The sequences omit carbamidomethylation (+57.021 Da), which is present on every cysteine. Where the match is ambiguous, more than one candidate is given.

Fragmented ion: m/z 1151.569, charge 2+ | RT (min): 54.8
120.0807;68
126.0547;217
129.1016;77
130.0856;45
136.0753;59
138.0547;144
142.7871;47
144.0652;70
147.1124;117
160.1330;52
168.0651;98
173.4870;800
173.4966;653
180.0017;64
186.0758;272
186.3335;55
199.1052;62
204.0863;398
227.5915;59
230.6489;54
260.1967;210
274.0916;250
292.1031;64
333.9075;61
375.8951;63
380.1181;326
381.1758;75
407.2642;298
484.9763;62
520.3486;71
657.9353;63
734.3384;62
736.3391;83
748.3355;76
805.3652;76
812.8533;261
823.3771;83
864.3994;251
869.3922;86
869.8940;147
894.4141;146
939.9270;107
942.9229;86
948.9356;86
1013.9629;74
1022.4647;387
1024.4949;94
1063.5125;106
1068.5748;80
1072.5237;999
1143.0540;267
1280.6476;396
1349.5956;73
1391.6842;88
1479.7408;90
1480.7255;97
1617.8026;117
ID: ASPPGEFHAQPDNGTFELFIK, 90%
Modified residues: none; Molecular formula: C106H152N26O32; Monoisotopic mass: 2301.1066 Da; Order not fixed by the main ion series: A1-S2, P3-H8, P11-D12, N13-E17
Marked peaks: imm F 120.0807; y1-H2O 129.1016; y1-NH3 130.0856; y1 147.1124; y2 260.1967; PPGE internal 381.1758; y3 407.2642; y4 520.3486; b8-H2O 805.3652; b8 823.3771; b9 894.4141; b10 1022.4647; y19-H2O++ 1063.5125; y9 1068.5748; y19++ 1072.5237; precursor-NH3++ 1143.0540; y11 1280.6476; y12-NH3 1391.6842; y13 1479.7408

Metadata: The enzyme used for digestion was trypsin. The instrument in this experiment was Orbitrap Fusion; ions were fragmented by HCD.